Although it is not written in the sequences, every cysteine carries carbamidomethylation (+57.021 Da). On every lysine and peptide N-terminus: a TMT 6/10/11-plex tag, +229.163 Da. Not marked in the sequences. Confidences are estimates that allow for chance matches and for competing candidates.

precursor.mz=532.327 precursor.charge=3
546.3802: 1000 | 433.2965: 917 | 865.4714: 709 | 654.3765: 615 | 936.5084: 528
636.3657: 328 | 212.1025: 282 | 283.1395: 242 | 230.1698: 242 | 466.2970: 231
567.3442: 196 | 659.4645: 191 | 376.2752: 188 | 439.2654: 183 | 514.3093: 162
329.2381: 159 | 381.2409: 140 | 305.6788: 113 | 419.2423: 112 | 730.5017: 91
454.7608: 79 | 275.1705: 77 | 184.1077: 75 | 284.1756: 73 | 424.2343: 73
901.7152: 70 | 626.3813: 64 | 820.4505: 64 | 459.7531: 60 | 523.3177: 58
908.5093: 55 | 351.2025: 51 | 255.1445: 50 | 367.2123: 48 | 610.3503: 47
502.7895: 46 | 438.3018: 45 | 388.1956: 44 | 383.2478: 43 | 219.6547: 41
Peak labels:
ion	m/z
y1 +K	376.28
y2 +G	433.30
y3 +I	546.38
y4 +I	659.46
y5 +A	730.50
b1 +V	329.24
b2 +H	466.30
b3 +T	567.34
b3 2+	284.18
b4 +S	654.38
b6 +PN	865.47
b7 +A	936.51
b10 2+ +IIG	610.35
b3-H2O 2+	275.17
b4-H2O	636.37
b5-H2O 2+	367.21
b6-H2O 2+	424.23
b7-H2O 2+	459.75
a2	438.30
a4	626.38
a7	908.51
internal PN-CO	184.11
internal PN	212.10
internal PNA	283.14
intact tag	230.17
Peptide call: VHTSPNAIIGK
Confidence: very strong
PTMs: only the fixed ones
Molecular formula: C66[13C]8H125N17[15N]2O19
Calculated monoisotopic mass: 1593.9608 Da
Intensity explained: 84%
Bonds covered: 9 of 10
Protein match: Protein-glutamine gamma-glutamyltransferase K (Tgm1, Q9JLF6)
Location: 208-218

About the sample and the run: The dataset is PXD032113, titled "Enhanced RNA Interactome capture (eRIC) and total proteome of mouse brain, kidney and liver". The material is from Mus musculus. Experimental condition: strain: C57BL/6J; genotype: wild type. The peptides come from proteins digested with trypsin. Instrument for these spectra: Orbitrap Fusion Lumos.